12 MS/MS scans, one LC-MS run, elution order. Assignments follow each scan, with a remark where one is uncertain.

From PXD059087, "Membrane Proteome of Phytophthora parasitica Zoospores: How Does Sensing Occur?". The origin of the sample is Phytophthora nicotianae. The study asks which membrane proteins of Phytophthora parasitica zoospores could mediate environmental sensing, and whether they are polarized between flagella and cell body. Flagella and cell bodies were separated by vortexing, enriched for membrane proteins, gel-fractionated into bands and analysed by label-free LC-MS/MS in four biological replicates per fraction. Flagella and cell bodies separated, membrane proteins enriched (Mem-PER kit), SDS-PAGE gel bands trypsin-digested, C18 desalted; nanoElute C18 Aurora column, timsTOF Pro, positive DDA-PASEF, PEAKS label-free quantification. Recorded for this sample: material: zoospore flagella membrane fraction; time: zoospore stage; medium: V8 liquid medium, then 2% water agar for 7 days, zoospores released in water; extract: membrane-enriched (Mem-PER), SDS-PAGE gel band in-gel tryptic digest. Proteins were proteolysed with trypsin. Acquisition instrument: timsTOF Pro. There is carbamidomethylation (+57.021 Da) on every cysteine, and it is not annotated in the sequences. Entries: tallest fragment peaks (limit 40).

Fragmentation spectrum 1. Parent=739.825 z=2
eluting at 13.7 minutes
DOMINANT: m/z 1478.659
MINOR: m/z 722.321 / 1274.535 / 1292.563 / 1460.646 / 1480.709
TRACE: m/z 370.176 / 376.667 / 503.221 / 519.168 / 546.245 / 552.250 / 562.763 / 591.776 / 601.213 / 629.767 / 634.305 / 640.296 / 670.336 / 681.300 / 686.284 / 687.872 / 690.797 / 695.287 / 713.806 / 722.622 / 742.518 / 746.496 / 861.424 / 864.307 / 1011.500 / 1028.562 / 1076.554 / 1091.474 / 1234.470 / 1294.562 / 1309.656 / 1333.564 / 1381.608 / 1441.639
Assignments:
m/z 861.424: y7
m/z 1091.474: y9 +DD
m/z 546.245: y9^2
m/z 1292.563: y11 +SN
m/z 1274.535: y11-H2O
m/z 681.300: y12-H2O^2
m/z 370.176: b4-H2O
m/z 601.213: b6-NH3
m/z 1478.659: precursor
Leading candidate: VSSNDDDEELEVK
Chance of being right: 0.60

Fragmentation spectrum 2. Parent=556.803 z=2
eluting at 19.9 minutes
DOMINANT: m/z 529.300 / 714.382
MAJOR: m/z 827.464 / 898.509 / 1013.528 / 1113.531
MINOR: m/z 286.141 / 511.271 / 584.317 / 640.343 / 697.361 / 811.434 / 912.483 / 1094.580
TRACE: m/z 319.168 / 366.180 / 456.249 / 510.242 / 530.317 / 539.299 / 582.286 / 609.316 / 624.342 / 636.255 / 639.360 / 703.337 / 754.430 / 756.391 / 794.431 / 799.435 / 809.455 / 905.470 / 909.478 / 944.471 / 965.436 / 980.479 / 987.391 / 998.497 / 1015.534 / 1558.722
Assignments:
m/z 714.382: y6
m/z 827.464: y7 +L
m/z 898.509: y8 +A
m/z 1013.528: y9 +D
m/z 286.141: b3 +VDA
m/z 697.361: y6-NH3
m/z 809.455: y7-H2O
Leading candidate: VDALKEQPGR
Chance of being right: 0.45

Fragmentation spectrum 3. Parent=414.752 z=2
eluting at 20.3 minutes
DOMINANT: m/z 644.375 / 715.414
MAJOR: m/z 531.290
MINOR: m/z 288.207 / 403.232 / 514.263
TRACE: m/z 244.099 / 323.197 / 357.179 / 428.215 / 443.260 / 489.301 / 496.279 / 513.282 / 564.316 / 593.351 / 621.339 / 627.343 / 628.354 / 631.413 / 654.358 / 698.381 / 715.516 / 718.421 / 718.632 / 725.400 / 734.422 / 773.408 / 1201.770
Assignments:
m/z 288.207: y2 +IR
m/z 403.232: y3 +D
m/z 531.290: y4 +Q
m/z 644.375: y5 +L
m/z 715.414: y6 +A
m/z 513.282: y4-H2O
m/z 514.263: y4-NH3
m/z 627.343: y5-NH3
m/z 698.381: y6-NH3
m/z 357.179: LQD internal
m/z 428.215: ALQD internal
Leading candidate: LALQDIR
Chance of being right: 0.95

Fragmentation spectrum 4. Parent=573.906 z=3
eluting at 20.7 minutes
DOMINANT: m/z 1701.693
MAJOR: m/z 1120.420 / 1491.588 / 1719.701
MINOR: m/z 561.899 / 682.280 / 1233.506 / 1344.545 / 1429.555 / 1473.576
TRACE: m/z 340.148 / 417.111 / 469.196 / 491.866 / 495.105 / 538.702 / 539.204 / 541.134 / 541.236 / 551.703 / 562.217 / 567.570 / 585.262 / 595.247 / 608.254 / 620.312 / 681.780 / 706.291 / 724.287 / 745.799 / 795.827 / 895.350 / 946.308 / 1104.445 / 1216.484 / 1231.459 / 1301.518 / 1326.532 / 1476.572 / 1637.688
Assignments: no assignments
Leading candidate: not identified

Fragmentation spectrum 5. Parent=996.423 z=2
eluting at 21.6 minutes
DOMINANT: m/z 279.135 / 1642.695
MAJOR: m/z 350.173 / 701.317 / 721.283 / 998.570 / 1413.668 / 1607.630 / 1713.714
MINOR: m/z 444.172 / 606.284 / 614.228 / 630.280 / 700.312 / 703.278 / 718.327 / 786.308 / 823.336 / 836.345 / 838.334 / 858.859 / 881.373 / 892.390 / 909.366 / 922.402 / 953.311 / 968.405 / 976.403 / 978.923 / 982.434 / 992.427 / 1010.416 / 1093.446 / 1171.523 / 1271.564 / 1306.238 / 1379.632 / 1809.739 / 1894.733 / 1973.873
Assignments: no assignments
Leading candidate: unknown

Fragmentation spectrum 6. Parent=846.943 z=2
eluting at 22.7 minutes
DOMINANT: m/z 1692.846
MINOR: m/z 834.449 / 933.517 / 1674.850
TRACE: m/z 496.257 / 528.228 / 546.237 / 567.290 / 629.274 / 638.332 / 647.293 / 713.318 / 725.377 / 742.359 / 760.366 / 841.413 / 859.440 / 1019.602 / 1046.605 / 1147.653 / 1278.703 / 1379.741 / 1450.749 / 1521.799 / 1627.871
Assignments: no assignments
Leading candidate: no confident match

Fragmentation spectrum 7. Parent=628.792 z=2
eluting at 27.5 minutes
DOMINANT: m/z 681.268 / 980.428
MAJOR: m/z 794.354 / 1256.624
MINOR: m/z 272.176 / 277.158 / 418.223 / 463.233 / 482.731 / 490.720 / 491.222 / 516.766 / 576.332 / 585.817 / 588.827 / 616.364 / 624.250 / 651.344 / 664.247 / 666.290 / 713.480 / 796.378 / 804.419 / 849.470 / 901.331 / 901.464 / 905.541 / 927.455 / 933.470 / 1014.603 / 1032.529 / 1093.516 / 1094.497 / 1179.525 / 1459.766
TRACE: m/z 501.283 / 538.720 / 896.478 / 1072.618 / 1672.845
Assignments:
m/z 624.250: y5
m/z 681.268: y6 +G
m/z 794.354: y7 +I
m/z 980.428: y8 +W
m/z 490.720: y8^2
m/z 1093.516: y9 +L
m/z 277.158: b2 +YL
m/z 463.233: b3 +W
m/z 576.332: b4 +I
m/z 664.247: y6-NH3
Leading candidate: YLWIGCSDSR
Chance of being right: 0.95

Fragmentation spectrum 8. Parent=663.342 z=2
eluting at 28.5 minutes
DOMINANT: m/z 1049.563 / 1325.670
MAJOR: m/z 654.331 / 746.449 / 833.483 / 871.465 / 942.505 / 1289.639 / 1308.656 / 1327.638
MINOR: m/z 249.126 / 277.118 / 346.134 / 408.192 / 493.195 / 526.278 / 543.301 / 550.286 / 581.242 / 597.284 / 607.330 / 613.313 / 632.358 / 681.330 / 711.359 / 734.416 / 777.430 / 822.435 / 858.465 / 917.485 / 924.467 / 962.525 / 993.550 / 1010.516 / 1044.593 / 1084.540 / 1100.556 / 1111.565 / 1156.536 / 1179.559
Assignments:
m/z 746.449: y6
m/z 833.483: y7 +S
m/z 962.525: y8 +E
m/z 1049.563: y9 +S
m/z 277.118: b2 +FE
m/z 493.195: b4 +SE
m/z 1179.559: b10
m/z 249.126: a2
m/z 654.331: precursor-H2O^2
m/z 1325.670: precursor
Leading candidate: FESESPIIFEK
Chance of being right: 0.80

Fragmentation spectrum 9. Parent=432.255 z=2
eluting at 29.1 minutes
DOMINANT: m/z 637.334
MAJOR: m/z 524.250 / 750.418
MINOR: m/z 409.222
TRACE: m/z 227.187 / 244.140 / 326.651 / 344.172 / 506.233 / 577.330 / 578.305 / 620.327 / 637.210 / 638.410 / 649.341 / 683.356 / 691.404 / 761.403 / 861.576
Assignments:
m/z 409.222: y3 +FSR
m/z 524.250: y4 +D
m/z 637.334: y5 +I
m/z 750.418: y6 +I
m/z 244.140: y2-H2O
m/z 506.233: y4-H2O
Leading candidate: LIIDFSR
Chance of being right: 0.90

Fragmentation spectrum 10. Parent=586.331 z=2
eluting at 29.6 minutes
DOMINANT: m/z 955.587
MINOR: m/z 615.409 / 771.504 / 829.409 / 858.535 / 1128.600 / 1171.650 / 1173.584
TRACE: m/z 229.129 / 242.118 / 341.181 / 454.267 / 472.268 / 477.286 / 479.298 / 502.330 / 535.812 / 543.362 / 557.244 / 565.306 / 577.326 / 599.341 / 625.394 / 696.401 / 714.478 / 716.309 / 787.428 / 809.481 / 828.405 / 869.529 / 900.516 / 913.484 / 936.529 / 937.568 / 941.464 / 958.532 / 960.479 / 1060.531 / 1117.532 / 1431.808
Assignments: no assignments
Leading candidate: no reliable match

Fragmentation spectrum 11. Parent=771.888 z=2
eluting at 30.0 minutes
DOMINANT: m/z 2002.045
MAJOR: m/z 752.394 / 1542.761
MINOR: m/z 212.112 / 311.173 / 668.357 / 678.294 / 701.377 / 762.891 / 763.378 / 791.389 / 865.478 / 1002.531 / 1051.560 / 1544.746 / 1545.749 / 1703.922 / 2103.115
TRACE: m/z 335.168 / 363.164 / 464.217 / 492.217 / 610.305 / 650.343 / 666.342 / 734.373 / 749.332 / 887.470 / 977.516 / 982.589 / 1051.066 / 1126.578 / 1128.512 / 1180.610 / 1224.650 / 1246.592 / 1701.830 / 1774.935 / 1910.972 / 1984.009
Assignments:
m/z 752.394: y6
m/z 865.478: y7 +L
m/z 1051.560: y8 +W
m/z 1180.610: y9 +E
m/z 363.164: b4
m/z 492.217: b5 +E
m/z 678.294: b6 +W
m/z 734.373: y6-H2O
m/z 464.217: a5
m/z 762.891: precursor-H2O^2
m/z 763.378: precursor-NH3^2
m/z 1542.761: precursor
Leading candidate: AGAYEWLTYNQVK
Chance of being right: 0.90

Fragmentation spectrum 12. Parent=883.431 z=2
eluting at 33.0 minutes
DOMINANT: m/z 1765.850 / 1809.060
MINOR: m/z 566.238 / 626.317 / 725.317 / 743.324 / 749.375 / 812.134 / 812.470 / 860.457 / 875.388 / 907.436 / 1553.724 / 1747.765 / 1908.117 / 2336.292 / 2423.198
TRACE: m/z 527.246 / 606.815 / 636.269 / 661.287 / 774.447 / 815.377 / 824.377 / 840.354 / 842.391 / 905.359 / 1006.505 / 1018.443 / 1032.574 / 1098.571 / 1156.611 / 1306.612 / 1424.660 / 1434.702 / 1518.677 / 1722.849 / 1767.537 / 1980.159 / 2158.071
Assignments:
m/z 566.238: y5
m/z 907.436: y8 +DII
m/z 1006.505: y9 +V
m/z 1424.660: y13
m/z 661.287: b6
m/z 1765.850: precursor
Leading candidate: VLEGM[Oxidation]DVVDIISSCGR
Chance of being right: 0.90